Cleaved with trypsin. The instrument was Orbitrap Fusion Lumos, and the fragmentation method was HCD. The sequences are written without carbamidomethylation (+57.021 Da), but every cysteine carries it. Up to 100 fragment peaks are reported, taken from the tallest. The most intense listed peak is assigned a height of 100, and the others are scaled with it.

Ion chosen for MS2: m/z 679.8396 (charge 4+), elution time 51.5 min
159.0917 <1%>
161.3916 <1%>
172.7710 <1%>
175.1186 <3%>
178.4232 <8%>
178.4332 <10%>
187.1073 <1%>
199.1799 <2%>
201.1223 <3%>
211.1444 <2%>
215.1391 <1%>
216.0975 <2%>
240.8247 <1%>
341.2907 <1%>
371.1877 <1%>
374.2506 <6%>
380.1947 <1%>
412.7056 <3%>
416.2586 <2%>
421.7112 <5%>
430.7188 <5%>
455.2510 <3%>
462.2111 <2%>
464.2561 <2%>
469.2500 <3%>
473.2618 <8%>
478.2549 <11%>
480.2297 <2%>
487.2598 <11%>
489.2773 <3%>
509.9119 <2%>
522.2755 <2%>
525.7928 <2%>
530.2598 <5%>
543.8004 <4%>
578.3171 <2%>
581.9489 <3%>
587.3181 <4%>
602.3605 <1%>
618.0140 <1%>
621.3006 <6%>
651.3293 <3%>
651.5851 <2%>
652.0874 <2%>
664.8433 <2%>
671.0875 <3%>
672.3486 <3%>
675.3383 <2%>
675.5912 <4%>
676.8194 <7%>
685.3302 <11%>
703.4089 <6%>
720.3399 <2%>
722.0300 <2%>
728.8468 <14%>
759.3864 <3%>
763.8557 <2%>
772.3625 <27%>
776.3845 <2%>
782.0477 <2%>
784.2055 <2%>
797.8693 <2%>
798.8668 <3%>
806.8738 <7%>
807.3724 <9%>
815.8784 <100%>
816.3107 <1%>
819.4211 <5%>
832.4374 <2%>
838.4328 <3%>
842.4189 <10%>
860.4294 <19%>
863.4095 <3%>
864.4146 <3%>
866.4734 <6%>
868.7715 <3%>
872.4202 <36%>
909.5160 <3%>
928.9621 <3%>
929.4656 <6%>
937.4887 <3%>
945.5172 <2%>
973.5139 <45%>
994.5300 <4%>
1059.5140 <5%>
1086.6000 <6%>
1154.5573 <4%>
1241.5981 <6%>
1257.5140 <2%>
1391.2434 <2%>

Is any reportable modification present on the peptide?
Yes, the peptide is modified: oxidation on M2.

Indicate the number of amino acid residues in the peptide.
A total of 24 residues.

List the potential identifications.
#1 GM[+15.9949]TRPLSTLISSSQSCQYTLDAKR (99%)

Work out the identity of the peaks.
y1 at 175.1186 | int(LS) at 201.1223 | int(PL) at 211.1444 | int(TL) at 215.1391 | int(SQ) at 216.0975 | b7-H2O++ at 371.1877 | y3 at 374.2506 | b7++ at 380.1947 | b8-H2O++ at 421.7112 | b8++ at 430.7188 | b4 at 462.2111 | b9-H2O++ at 478.2549 | b9++ at 487.2598 | y4 at 489.2773 | b10++ at 543.8004 | b11-H2O++ at 578.3171 | y15+++ at 581.9489 | b11++ at 587.3181 | y5 at 602.3605 | y10++ at 621.3006 | b6 at 672.3486 | precursor-H2O++++ at 675.3383 | precursor-H2O++++ M+1 at 675.5912 | y11-NH3++ at 676.8194 | y11++ at 685.3302 | y6 at 703.4089 | y12-NH3++ at 720.3399 | y12++ at 728.8468 | b7 at 759.3864 | y13-NH3++ at 763.8557 | y13++ at 772.3625 | y14-H2O++ at 806.8738 | y14-NH3++ at 807.3724 | y14++ at 815.8784 | a8 at 832.4374 | b8-H2O at 842.4189 | b8 at 860.4294 | y15-H2O++ at 863.4095 | y7 at 866.4734 | y15++ at 872.4202 | b9-CH4SO at 909.5160 | y16++ at 928.9621 | y16++ M+1 at 929.4656 | a9 at 945.5172 | b9 at 973.5139 | y8 at 994.5300 | b10 at 1086.6000 | y9 at 1154.5573 | y10 at 1241.5981

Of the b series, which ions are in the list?
b4, b6, b7, b8, b9, b10 and b11.

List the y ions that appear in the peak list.
y1, y3, y4, y5, y6, y7, y8, y9, y10, y11, y12, y13, y14, y15 and y16.

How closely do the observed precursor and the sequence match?
The expected m/z is 679.8403, making the error -1.0 ppm.

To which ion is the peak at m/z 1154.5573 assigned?
The ion observed at m/z 1154.5573 is y9. It represents the last 9 residues (CQYTLDAKR), charge 1+.